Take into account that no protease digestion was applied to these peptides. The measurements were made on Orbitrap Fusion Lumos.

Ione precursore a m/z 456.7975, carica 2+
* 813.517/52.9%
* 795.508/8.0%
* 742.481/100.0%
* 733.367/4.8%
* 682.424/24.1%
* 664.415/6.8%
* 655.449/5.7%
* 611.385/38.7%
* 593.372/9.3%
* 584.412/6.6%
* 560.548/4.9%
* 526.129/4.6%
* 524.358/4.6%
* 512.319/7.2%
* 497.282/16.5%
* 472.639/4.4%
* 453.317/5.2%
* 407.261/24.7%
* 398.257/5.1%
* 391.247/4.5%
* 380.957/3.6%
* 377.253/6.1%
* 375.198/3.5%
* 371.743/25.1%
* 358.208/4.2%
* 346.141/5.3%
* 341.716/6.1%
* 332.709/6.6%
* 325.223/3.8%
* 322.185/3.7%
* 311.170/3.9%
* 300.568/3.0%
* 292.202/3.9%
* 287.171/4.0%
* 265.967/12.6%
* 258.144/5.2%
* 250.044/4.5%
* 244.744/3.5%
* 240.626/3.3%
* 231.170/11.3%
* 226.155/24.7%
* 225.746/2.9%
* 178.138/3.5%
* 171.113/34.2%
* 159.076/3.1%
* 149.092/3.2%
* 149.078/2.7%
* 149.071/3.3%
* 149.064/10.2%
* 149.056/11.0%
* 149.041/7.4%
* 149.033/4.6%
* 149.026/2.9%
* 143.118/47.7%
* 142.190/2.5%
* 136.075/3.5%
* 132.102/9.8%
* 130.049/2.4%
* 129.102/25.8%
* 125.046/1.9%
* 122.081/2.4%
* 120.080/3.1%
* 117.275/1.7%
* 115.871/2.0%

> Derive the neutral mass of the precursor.
911.580 Da, from (m/z − 1.00728) × 2.

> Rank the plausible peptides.
1) VASAKPKVL: very strong, 99%

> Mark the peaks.
- 132.10: y1
- 143.12: a2
- 159.08: int(AS)
- 171.11: b2
- 226.16: int(KP)
- 231.17: y2
- 258.14: b3
- 287.17: int(SAK)
- 311.17: b4-H2O
- 325.22: int(PKV)
- 332.71: b7-H2O^2
- 341.72: b7^2
- 358.21: int(ASAK)
- 371.74: y7^2
- 391.25: b8^2
- 398.26: y8-H2O^2
- 407.26: y8^2
- 453.32: int(KPKV)
- 584.41: y5
- 655.45: y6
- 664.42: b7-H2O
- 682.42: b7
- 742.48: y7
- 795.51: y8-H2O
- 813.52: y8

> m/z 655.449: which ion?
What appears at m/z 655.449 is y6, namely the last 6 residues (AKPKVL), charge 1+.